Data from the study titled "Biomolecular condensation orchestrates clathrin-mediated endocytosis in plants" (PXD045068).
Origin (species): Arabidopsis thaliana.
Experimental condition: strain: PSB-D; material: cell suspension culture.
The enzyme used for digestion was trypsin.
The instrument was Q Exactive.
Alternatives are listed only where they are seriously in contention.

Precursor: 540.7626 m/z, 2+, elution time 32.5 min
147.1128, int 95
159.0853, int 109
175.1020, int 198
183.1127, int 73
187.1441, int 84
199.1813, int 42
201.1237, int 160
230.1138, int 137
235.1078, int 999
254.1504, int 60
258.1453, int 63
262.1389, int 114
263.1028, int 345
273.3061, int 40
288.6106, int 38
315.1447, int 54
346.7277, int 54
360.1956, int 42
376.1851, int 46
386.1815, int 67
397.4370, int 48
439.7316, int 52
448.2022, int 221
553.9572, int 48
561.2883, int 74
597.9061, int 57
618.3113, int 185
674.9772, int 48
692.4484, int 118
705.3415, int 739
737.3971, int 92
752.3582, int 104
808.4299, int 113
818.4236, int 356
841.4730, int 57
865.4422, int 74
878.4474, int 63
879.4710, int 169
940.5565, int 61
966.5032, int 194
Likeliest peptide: DFLSGIGEDK, confident, 99%
Precursor error: -2.6 ppm
Bonds covered: 7 of 9
Precursor neutral mass: 1079.511 Da
Fragment ions: 147.1128 y1, 262.1389 y2, 448.2022 y4, 561.2883 y5, 618.3113 y6, 705.3415 y7, 818.4236 y8, 263.1028 b2, 376.1851 b3, 235.1078 a2, 258.1453 int. LSG
Another precursor seems to contribute: LSAAWQLYK/2 at m/z 540.30, with 201.1237 b2, 737.3971 y5, 808.4299 y6, 879.4710 y7, 966.5032 y8